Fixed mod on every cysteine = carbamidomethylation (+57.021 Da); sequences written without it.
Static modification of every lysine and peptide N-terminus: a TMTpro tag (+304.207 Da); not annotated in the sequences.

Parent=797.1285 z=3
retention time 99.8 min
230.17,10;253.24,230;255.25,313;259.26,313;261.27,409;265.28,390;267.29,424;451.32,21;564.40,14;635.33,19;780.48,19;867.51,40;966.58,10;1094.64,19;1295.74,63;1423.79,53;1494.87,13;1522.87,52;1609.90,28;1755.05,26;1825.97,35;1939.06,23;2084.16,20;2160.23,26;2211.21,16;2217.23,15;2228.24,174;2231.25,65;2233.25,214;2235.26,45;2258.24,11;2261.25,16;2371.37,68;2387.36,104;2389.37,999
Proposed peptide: SQDKLDQVSSEIK, probability 0.90
Calculated monoisotopic mass: 2388.3682 Da
Matched intensity: 33%
Backbone bonds with an ion: 7 of 12
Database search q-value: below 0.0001
From protein: Very-long-chain 3-oxoacyl-CoA reductase (Hsd17b12, G3HWX8)
Residues the ladder does not order: S1-D3, K4-D6, S10-E11
Peak identities: y1 at 451.32 | y2 at 564.40 | b3 at 635.33 | y4 at 780.48 | y5 at 867.51 | y6 at 966.58 | y7 at 1094.64 | b6 at 1295.74 | b7 at 1423.79 | a8 at 1494.87 | b8 at 1522.87 | b9 at 1609.90 | y10 at 1755.05 | b11 at 1825.97 | b12 at 1939.06 | prec at 2389.37

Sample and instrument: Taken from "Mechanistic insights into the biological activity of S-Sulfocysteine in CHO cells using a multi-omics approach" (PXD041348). In terms of species, the sample is from Cricetulus griseus. Digestion enzyme: trypsin. Recorded on timsTOF Pro.